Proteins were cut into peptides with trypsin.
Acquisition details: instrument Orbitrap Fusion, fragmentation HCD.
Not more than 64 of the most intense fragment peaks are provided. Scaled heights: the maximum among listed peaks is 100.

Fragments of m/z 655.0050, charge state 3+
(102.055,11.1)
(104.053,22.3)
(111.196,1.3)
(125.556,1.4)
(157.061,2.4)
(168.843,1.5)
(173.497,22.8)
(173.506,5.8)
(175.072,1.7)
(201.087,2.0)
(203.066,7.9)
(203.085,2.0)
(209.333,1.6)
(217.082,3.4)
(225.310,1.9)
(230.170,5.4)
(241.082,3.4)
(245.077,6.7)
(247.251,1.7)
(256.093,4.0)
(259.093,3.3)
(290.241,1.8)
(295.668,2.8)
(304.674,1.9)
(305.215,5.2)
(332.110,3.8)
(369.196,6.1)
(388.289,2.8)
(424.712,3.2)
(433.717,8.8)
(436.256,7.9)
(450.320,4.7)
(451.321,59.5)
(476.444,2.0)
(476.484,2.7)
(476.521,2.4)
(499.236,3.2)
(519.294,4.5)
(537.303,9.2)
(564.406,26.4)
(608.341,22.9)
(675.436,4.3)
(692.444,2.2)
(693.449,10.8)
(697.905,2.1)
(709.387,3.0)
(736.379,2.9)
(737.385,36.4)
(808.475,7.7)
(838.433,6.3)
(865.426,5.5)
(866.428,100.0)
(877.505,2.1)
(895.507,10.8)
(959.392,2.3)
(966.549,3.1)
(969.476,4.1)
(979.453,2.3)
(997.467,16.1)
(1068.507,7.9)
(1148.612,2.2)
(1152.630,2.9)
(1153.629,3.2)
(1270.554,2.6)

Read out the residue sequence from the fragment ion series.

Charge 3+ and m/z 655.0050 put the neutral mass of the precursor at 1961.993 Da.

y series, read from the C-terminus, starting from water plus a proton (19.018):
y1 451.321: +432.303 = K(+304.21)
y2 564.406: +113.085 = L/I
y3 693.449: +129.043 = E
y4 808.475: +115.026 = D
y5 895.507: +87.032 = S
y6 966.549: +71.042 = A
Intact peptide (MH+) less the final y ion: 996.45 = residues left unassigned

The b-ion series, read from the N-terminus, with a start of 1.007 (one proton):
b1 436.256: +435.249 = M with the terminal +304.21
b2 537.303: +101.047 = T
b3 608.341: +71.038 = A
b4 737.385: +129.044 = E
b5 866.428: +129.043 = E
b6 997.467: +131.039 = M
b7 1068.507: +71.040 = A
b9 1270.554: +202.047 = a gap that fits D + S (order open)
Delta (MH+ - H2O - last b): 674.44 = residues left unassigned

The match is (tmtpro)-MTAEEMASDELK(tmtpro) (calculated mass 1961.994 Da). The masses do not tell L from I, so that choice is not read from the ladders.

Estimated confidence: 99%
Fragment ions:
102.055: imm(E)
104.053: imm(M)
175.072: internal SD-CO
201.087: internal AE
203.066: internal SD
203.085: internal MA
217.082: internal DE-CO
241.082: internal EE-H2O
245.077: internal DE
259.093: internal EE
305.215: tag ion
332.110: internal SDE
436.256: b1
451.321: y1
519.294: b2-H2O
537.303: b2
564.406: y2
608.341: b3
675.436: y3-H2O
693.449: y3
709.387: a4
737.385: b4
808.475: y4
838.433: a5
866.428: b5
877.505: y5-H2O
895.507: y5
966.549: y6
969.476: a6
979.453: b6-H2O
997.467: b6
1068.507: b7
1270.554: b9